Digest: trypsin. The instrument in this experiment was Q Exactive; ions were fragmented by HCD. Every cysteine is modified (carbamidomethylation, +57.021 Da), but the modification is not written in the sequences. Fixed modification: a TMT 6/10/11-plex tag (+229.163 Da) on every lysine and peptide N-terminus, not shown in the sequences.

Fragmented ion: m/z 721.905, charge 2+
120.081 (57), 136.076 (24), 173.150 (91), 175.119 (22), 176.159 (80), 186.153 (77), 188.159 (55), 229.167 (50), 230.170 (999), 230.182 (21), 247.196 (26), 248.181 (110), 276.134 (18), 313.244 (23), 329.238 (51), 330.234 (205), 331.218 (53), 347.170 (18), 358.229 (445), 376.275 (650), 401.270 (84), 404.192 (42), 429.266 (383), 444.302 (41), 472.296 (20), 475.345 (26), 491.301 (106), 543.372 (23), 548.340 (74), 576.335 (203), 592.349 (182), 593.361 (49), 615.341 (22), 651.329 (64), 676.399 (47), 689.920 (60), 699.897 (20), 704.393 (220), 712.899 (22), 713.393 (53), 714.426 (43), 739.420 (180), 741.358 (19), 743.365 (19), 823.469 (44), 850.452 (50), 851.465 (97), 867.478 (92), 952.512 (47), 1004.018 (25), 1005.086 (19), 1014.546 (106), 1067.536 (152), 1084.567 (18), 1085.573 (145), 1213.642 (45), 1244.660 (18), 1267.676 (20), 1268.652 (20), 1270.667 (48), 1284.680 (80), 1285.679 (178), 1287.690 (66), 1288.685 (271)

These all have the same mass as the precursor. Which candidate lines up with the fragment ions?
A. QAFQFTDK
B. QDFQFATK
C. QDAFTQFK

Answer: A (QAFQFTDK).

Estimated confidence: 99%
Fragment annotation: 230.170 (cleaved tag) | 376.275 (y1) | 358.229 (b1) | 429.266 (b2) | 704.393 (b4) | 330.234 (a1) | 576.335 (b3) | 592.349 (y3) | 739.420 (y4) | 1067.536 (b7) | 1085.573 (y7) | 491.301 (y2) | 1014.546 (y6) | 851.465 (b5) | 867.478 (y5) | 401.270 (a2) | 548.340 (a3) | 120.081 (immonium F) | 713.393 (parent-NH3^2+) | 850.452 (y5-NH3) | 676.399 (a4) | 952.512 (b6) | 823.469 (a5) | 712.899 (parent-H2O^2+) | 347.170 (int(AFQ)) | 276.134 (int(FQ))